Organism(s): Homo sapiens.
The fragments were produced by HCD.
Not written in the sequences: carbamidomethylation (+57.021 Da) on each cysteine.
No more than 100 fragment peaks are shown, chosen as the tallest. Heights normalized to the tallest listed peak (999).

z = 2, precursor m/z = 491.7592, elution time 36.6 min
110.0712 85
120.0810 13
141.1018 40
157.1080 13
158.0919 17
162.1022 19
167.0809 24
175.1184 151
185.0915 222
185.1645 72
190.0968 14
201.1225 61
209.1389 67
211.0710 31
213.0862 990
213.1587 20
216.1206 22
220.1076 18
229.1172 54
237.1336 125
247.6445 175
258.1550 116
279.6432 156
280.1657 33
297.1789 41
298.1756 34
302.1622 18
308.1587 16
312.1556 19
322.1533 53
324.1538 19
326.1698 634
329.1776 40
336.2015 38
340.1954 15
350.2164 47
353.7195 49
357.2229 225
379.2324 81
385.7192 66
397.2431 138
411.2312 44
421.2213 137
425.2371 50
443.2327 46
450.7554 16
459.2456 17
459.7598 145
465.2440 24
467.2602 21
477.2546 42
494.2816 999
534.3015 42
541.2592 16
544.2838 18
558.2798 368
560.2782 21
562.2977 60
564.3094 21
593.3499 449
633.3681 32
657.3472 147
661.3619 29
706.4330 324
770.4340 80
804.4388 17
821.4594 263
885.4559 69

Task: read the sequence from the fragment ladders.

The precursor has m/z 491.7592 and charge 2+, which gives a neutral mass of 981.504 Da.

Reading from the C-terminal end, the y series starts at water plus a proton (19.018):
y1 175.1184: +156.1006 = R
y2 322.1533: +147.0349 = M(+15.99)
y3 421.2213: +99.0680 = V
y4 558.2798: +137.0585 = H
y5 657.3472: +99.0674 = V
y6 770.4340: +113.0868 = L/I
y7 885.4559: +115.0219 = D
What is left from the last y ion to MH+: 97.06 = P

From the N-terminus, the b series, with one proton (1.007) as its origin:
b2 213.0862: +212.0789 = a gap that may be D + P (this step gives no order)
b3 326.1698: +113.0836 = L/I
b4 425.2371: +99.0673 = V
b5 562.2977: +137.0606 = H
b6 661.3619: +99.0642 = V
MH+ less water exceeds the last b ion by 303.14, corresponding to a gap that may be M(+15.99) + R (this step gives no order)

Peptide matched to the spectrum: PDLVHVM[+15.9949]R, computed mass 981.507 Da. The steps do not tell L from I, so the letters chosen there are not shown by the ladders.

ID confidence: 99%
Marked peaks: 494.2816: y4-CH4SO; 213.0862: b2; 326.1698: b3; 593.3499: y5-CH4SO; 558.2798: y4; 706.4330: y6-CH4SO; 821.4594: y7-CH4SO; 357.2229: y3-CH4SO; 185.0915: a2; 247.6445: y4-CH4SO++; 279.6432: y4++; 175.1184: y1; 657.3472: y5; 459.7598: p-CH4SO++; 397.2431: a4; 421.2213: y3; 237.1336: int VH; 258.1550: y2-CH4SO; 110.0712: immonium H; 770.4340: y6; 185.1645: int LV-CO; 885.4559: y7; 209.1389: int VH-CO; 385.7192: y6++; 201.1225: int DL-CO; 562.2977: b5; 229.1172: int DL; 322.1533: y2; 425.2371: b4; 353.7195: y6-CH4SO++; 350.2164: int LVH; 443.2327: y7++; 411.2312: y7-CH4SO++; 534.3015: a5; 297.1789: y5-CH4SO++; 329.1776: y5++; 336.2015: int VHV; 298.1756: a3; 633.3681: a6; 661.3619: b6; 465.2440: int DLVH; 213.1587: int LV; 544.2838: b5-H2O; 158.0919: y1-NH3; 308.1587: b3-H2O; 157.1080: y1-H2O